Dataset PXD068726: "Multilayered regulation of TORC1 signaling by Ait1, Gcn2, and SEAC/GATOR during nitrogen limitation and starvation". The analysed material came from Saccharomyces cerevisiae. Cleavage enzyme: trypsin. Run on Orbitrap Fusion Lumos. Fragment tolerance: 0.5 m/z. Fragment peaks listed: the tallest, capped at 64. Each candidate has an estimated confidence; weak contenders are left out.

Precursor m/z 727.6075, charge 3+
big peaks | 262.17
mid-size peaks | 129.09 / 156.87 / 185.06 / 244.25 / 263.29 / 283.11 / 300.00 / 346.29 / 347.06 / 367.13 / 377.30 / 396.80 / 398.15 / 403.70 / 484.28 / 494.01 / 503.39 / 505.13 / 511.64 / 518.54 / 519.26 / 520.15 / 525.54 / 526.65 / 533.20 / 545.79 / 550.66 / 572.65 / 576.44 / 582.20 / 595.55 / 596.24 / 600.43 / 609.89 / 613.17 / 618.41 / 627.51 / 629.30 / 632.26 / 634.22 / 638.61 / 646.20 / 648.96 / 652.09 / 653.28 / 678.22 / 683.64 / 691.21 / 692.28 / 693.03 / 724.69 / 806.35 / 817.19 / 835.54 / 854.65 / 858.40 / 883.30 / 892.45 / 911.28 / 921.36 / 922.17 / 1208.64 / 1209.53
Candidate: NGKDS[Phospho]DEFGDDDDGEKDSR
Confidence: secure, 99%
Theoretical neutral mass: 2179.7815 Da | Bonds covered: 12 of 18 | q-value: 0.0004 | Protein's organism: Saccharomyces cerevisiae
Explained peaks: 262.17 y2; 377.30 y3; 505.13 y4; 634.22 y5; 691.21 y6; 806.35 y7; 921.36 y8; 518.54 y9²⁺; 576.44 y10²⁺; 1208.64 y11; 678.22 y12²⁺; 582.20 b5; 892.45 y16-H3PO4²⁺; 484.28 b5-H3PO4; 911.28 b17-H3PO4²⁺; 300.00 b3 or b6-H3PO4²⁺; 346.29 y9³⁺ or y6²⁺; 403.70 y11³⁺ or y7²⁺; 922.17 y8 M+1